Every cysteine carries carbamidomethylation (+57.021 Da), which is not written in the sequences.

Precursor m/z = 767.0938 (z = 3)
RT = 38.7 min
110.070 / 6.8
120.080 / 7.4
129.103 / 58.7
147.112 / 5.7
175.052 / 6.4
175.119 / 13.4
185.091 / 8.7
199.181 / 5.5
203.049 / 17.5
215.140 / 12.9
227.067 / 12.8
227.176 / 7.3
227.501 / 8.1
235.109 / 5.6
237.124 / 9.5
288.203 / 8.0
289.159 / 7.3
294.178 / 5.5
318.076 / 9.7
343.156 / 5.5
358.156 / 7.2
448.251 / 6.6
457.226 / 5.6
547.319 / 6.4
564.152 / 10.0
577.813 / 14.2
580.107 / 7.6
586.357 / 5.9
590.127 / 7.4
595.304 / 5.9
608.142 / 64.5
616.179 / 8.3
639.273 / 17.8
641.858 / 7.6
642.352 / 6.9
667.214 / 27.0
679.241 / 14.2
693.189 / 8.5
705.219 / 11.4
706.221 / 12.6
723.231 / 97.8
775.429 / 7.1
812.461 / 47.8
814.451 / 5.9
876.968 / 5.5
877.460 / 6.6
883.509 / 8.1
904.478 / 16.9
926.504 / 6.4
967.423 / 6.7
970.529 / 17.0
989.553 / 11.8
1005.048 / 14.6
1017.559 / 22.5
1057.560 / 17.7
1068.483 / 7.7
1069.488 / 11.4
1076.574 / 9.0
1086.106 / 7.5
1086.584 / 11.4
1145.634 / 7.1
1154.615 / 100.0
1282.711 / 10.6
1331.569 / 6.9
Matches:
1. KYGVVLDEIKPSSAPELQAVR | high
Modifications: none | Formula: C103H171N27O32 | Calculated monoisotopic mass: 2298.2583 Da | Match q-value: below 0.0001 | Protein match: Coatomer subunit epsilon (COPE, Q28104) | Species: Bos taurus
Fragment assignments: y1+ 175.119, b4+ 448.251, VLDE internal 457.226, b5+ 547.319, y11++ 577.813, y5+ 586.357, y12++ 641.858, b7+ 775.429, y7+ 812.461, y16++ 876.968, y8+ 883.509, b8+ 904.478, y17++ 926.504, y9+ 970.529, b19-NH3++ 1005.048, b9+ 1017.559, y10+ 1057.560, y20++ 1086.106, b10+ 1145.634, y11+ 1154.615, y12+ 1282.711

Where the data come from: The sample is from Bos taurus. Conditions of this sample: strain: Holstein; material: rumen epithelium. Cleavage enzyme: trypsin. Note that the data were acquired on Q Exactive HF with HCD fragmentation.